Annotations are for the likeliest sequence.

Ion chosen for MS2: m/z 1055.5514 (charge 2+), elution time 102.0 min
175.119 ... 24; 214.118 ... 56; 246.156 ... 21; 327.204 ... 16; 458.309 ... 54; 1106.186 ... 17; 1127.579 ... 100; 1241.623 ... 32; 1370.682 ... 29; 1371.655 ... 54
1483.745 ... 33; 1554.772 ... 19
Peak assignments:
1127.579 y10
214.118 b2
458.309 y4
1483.745 y13
1241.623 y11
1370.682 y12
175.119 y1
246.156 y2
1554.772 y14
327.204 b3
Rank 1: VNLGTAALENPEWAADVIAR [confident]
Mods: none
Matched intensity: 84%
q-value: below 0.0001

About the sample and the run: The sample derives from Microbacterium sp. LEw-1055. Recorded for this sample: strain: Viu22. Enzyme used for proteolysis: trypsin. Recorded on Q Exactive HF.